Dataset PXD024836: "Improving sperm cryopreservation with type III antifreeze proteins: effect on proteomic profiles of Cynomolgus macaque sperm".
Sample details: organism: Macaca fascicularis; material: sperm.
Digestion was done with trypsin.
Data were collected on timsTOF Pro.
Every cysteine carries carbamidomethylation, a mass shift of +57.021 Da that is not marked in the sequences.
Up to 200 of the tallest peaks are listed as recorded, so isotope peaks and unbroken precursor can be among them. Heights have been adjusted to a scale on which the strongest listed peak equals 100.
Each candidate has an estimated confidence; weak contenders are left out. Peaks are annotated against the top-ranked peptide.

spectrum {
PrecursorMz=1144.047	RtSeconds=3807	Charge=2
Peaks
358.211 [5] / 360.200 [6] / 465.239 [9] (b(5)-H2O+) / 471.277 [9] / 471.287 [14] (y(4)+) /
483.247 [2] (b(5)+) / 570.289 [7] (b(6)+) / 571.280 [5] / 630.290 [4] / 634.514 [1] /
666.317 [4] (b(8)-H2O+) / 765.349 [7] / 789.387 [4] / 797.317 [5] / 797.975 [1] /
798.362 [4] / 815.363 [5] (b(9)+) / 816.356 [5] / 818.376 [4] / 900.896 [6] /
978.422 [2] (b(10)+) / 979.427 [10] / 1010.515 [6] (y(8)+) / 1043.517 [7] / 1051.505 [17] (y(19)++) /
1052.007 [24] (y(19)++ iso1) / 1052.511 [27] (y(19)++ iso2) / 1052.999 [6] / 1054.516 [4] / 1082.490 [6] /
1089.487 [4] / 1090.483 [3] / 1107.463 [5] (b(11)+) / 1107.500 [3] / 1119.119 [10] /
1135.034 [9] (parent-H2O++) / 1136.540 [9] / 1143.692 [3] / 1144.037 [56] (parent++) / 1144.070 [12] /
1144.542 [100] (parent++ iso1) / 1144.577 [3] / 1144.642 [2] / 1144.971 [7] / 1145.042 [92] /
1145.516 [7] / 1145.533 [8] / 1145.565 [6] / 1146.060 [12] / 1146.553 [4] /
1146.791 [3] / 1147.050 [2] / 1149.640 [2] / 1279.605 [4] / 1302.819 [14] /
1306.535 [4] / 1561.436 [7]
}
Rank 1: GQPSISGGMYEAVNYYVLNPK (prob. 90%)
PTMs: none
Chemical formula: C103H155N25O32S
Explained intensity: 47%
Cleavages seen: 8 of 20
Neutral mass: 2286.079 Da
Order taken from the database: G1-Q2, P3-I5, G7-M9, A12-V13, N14-V17, L18-K21